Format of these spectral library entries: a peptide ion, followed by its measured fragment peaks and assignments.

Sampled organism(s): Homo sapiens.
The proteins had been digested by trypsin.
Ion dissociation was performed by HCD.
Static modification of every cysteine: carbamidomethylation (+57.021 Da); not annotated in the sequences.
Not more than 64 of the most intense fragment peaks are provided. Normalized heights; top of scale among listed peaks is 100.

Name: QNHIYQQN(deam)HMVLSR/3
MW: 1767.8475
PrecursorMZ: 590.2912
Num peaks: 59
110.072 73 imm(H)
110.077 4
125.482 4
136.076 15 imm(Y)
158.092 5 y1-NH3
163.855 4
170.844 4
171.695 4
175.119 25 y1
181.061 7
181.096 6
190.060 6
207.087 6
223.156 22 int. HI-CO
225.098 23 b2-H2O
225.908 5
245.124 6 y2-NH3
251.150 10 int. HI
262.151 13 y2
292.128 11 int. YQ
318.120 24
335.146 27
345.133 7
346.112 13
362.160 9 b3-H2O
363.140 100 b3-NH3
368.179 7
371.008 6
371.705 15 y6++
375.235 15 y3
416.282 6
431.742 29
448.231 25
474.302 78 y4
476.225 38 b4-NH3
509.595 8
539.764 8
548.768 31 y9-NH3++
557.262 8
557.343 33
565.739 12
573.753 24 b9-H2O++
578.613 31
582.066 8
584.281 12 precursor-H2O+++
584.616 37 precursor-NH3+++
605.343 57 y5
605.801 9
614.811 12
615.304 10
638.811 40 y10++
639.300 31
742.403 49 y6
767.350 8 b6-NH3
801.291 8
857.437 9 y7
985.490 14 y8
989.191 8
1276.647 11
Confidence in the match: 0.85
Alternative assignments: QNHIYQQ(deam)NHMVLSR - 0.10

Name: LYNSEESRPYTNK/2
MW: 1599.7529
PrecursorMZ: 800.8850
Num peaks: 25
121.151 12
128.578 11
129.102 16 y1-H2O
136.076 100 imm(Y)
154.054 14
173.778 12
216.173 12
249.160 98 a2
261.155 23 y2
277.153 47 b2
306.749 13
362.205 14 y3
662.808 70 y11++
744.336 70 y12++
744.847 23
802.485 20
865.455 41 y7
979.452 19 b8
994.494 25 y8
995.483 15
1034.212 18
1210.558 52 y10
1307.577 24 y11-NH3
1324.609 28 y11
1325.596 24
Confidence in the match: 0.99

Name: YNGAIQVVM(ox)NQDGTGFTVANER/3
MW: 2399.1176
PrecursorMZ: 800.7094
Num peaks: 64
120.080 11 imm(F)
136.075 29 imm(Y)
166.085 10
175.118 15 y1
198.086 5
226.081 6
228.133 6 int. QV
233.091 8
242.149 14 int. IQ
243.108 25 int. NQ
244.164 15
247.110 7 int. VM(ox)
261.085 5 b2-NH3
262.084 13 int. M(ox)N
278.112 20 b2
304.159 9 y2
335.133 31 b3
339.164 8
341.216 6 int. IQV
346.177 7 int. VVM(ox)
356.191 11 int. NGAI
358.132 6 int. NQD
361.149 29
378.175 14 a4
388.159 7 b4-H2O
389.143 22 b4-NH3
406.170 28 b4
418.203 26 y3
457.209 6
474.233 15 int. QVVM(ox)
489.240 78 y4
491.258 10 a5
502.229 12 b5-NH3
505.172 7 int. M(ox)NQD
519.254 12 b5
588.307 50 y5
604.232 8
616.270 6
622.277 7
630.286 12 b6-NH3
647.311 13 b6
689.354 93 y6
699.314 6
701.363 7
718.395 5
729.352 15 b7-NH3
746.379 19 b7
769.833 5 y14-NH3++
778.349 5
783.473 6
828.424 9 b8-NH3
836.421 40 y7
845.452 9 b8
893.442 100 y8
978.482 10
994.490 21 y9
1033.501 12 y19++
1051.511 54 y10
1148.523 17 y11-H2O
1166.538 44 y11
1277.578 5 y12-NH3
1294.597 6 y12
1390.625 6 y13-H2O
1408.639 10 y13
Confidence in the match: 0.99

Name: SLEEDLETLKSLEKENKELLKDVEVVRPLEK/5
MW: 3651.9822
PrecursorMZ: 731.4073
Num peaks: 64
129.102 15 y1-H2O
147.113 5 y1
173.128 100 a2
201.123 26 b2
213.087 3 int. ET-H2O
215.139 5 int. TL
229.118 3 int. DL
231.097 7 int. ET
241.082 6 int. EE-H2O
243.134 4 int. LE
259.093 4 int. EE
330.166 4 b3
356.109 6 int. EED-H2O
374.119 7 int. EED
420.768 3 y7++
441.198 5 b4-H2O
459.208 4 b4
469.190 3
486.291 4 y4
534.825 5 y9++
642.392 4 y5
656.384 5 y11++
656.883 5 y11++ isotope
741.462 6 y6
742.677 4
769.469 3 y13++
770.697 3
770.946 6
799.452 4
799.703 5
799.953 5
827.206 3
827.461 9
827.711 7
831.712 7
831.964 8
832.467 11 y21+++
833.991 4 y14++
840.530 7 y7
855.220 5
855.468 6
859.470 11
859.721 16
859.971 23
863.972 6
864.224 15
864.474 10
875.171 5 y22+++
912.860 3 y23+++
936.401 4
946.547 7 y24+++
955.055 3 y16++
955.562 4 y16++ isotope
969.573 11 y8
989.564 8 y25+++
1019.584 3 y17++
1065.595 3 y27+++
1065.934 9 y27+++ isotope
1068.642 5 y9
1097.256 3
1183.669 8 y10
1248.701 3
1311.762 3 y11
1312.757 3 y11 isotope
Confidence in the match: 0.99